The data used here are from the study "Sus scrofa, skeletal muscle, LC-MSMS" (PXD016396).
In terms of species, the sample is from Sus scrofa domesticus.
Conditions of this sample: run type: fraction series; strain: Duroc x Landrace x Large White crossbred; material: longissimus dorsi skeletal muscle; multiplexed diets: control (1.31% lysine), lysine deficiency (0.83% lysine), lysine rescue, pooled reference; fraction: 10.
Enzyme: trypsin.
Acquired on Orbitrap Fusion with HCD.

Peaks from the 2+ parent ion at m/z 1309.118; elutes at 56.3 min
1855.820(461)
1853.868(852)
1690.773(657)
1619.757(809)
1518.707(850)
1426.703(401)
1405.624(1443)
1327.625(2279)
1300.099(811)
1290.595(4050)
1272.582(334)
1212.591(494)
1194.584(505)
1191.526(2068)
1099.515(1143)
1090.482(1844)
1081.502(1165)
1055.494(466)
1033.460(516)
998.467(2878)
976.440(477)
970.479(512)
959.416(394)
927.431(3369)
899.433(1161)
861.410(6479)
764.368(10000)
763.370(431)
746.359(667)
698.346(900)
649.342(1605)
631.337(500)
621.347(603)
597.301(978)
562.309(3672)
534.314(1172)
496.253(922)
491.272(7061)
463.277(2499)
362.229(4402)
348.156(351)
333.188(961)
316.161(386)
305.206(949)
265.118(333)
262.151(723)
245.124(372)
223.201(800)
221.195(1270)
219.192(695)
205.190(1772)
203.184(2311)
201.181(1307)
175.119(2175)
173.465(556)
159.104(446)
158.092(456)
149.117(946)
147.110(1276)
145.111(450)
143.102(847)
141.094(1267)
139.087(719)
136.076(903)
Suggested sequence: [+304.2054]-GEASDYATLDVTGGDYTTYASR
Probability correct: 99%
Next best: -
Mods: an iTRAQ 8-plex tag on the N-terminus | Formula: C105[13C]7H169N28[15N]O43 | Monoisotopic mass: 2616.2134 Da | Intensity explained: 80% | Neutral mass: 2616.221 Da | Stretches of unproven order: none
Assigned peaks:
1855.820(461) [none]
1853.868(852) [y17]
1690.773(657) [y16]
1619.757(809) [y15]
1518.707(850) [y14]
1426.703(401) [b11]
1405.624(1443) [y13]
1327.625(2279) [b10]
1300.099(811) [prec-H2O^2]
1290.595(4050) [y12]
1272.582(334) [y12-H2O]
1212.591(494) [b9]
1194.584(505) [b9-H2O]
1191.526(2068) [y11]
1099.515(1143) [b8]
1090.482(1844) [y10]
1081.502(1165) [b8-H2O]
1055.494(466) [none]
1033.460(516) [y9]
998.467(2878) [b7]
976.440(477) [y8]
970.479(512) [a7]
959.416(394) [y8-NH3]
927.431(3369) [b6]
899.433(1161) [none]
861.410(6479) [y7]
764.368(10000) [b5]
763.370(431) [none]
746.359(667) [b5-H2O]
698.346(900) [y6]
649.342(1605) [b4]
631.337(500) [b4-H2O]
621.347(603) [a4]
597.301(978) [y5]
562.309(3672) [b3]
534.314(1172) [a3]
496.253(922) [y4]
491.272(7061) [b2]
463.277(2499) [a2]
362.229(4402) [b1]
348.156(351) [none]
333.188(961) [y3]
316.161(386) [y3-NH3]
305.206(949) [none]
265.118(333) [int YT]
262.151(723) [y2]
245.124(372) [y2-NH3]
223.201(800) [none]
221.195(1270) [none]
219.192(695) [none]
205.190(1772) [none]
203.184(2311) [none]
201.181(1307) [none]
175.119(2175) [y1]
173.465(556) [none]
159.104(446) [none]
158.092(456) [y1-NH3]
149.117(946) [none]
147.110(1276) [none]
145.111(450) [none]
143.102(847) [none]
141.094(1267) [none]
139.087(719) [none]
136.076(903) [Imm-Y]